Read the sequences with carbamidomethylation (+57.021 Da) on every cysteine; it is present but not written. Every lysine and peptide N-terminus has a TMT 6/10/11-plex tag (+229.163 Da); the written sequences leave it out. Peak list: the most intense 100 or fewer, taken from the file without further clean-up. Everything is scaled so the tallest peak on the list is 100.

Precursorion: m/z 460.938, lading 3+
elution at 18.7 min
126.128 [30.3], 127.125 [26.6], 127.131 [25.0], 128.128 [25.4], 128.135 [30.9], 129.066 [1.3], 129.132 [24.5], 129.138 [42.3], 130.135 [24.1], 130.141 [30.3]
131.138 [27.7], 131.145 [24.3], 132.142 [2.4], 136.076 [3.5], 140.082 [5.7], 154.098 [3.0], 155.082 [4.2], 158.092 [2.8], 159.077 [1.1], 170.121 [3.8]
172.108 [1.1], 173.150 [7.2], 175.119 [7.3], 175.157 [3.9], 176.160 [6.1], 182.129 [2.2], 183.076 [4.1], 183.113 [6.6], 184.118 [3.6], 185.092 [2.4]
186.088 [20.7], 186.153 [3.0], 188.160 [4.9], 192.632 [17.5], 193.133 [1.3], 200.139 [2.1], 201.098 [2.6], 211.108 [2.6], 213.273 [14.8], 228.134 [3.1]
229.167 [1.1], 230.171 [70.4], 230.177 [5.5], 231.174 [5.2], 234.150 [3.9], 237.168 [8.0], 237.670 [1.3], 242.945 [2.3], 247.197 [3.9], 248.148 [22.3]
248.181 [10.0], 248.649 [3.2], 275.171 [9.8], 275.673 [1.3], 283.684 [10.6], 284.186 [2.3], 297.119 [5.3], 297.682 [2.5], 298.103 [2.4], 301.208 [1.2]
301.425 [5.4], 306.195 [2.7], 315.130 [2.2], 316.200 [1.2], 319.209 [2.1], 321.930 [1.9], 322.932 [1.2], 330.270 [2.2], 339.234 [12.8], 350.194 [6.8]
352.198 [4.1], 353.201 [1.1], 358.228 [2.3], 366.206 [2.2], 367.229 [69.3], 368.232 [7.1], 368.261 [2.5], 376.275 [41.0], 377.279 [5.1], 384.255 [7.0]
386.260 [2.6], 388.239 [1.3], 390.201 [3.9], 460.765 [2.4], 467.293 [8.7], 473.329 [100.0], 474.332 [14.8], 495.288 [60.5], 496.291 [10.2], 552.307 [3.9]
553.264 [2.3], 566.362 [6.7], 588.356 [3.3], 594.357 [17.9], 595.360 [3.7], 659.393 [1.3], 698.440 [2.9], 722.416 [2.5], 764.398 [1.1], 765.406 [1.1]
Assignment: HQVQADPK
Reliability: 99%
Modified residues: only the fixed ones
Formula: C55[13C]8H103N15[15N]2O17
Monoisotopic mass: 1379.7927 Da
Explained intensity: 75%
Cleavages seen: 7 of 7
From protein: RUS family member 1 (Rusf1, Q91W34)
Ion assignments: [(126.128, "reporter ion"), (127.125, "reporter ion"), (127.131, "reporter ion"), (128.128, "reporter ion"), (128.135, "reporter ion"), (129.132, "reporter ion"), (129.138, "reporter ion"), (130.135, "reporter ion"), (130.141, "reporter ion"), (131.138, "reporter ion"), (131.145, "reporter ion"), (132.142, "reporter ion 13C"), (200.139, "internal QV-CO"), (228.134, "internal QV"), (230.171, "tag ion"), (231.174, "tag ion 13C"), (237.168, "y2++"), (237.670, "y2++ 13C"), (248.148, "b2++"), (248.649, "b2++ 13C"), (297.682, "b3++"), (315.130, "internal QAD"), (339.234, "a1"), (367.229, "b1"), (368.232, "b1 13C"), (376.275, "y1"), (377.279, "y1 13C"), (467.293, "a2"), (473.329, "y2"), (474.332, "y2 13C"), (495.288, "b2"), (496.291, "b2 13C"), (566.362, "a3"), (588.356, "y3"), (594.357, "b3"), (595.360, "b3 13C"), (659.393, "y4"), (722.416, "b4")]

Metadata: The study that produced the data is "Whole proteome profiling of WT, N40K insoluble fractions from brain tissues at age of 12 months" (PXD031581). The biological source of the sample is Mus musculus. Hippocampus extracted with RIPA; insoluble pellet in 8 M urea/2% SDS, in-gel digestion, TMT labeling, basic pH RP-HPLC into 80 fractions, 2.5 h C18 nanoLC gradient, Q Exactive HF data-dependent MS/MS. Digestion protease: trypsin. Fragment spectra were generated by HCD and measured on Q Exactive HF.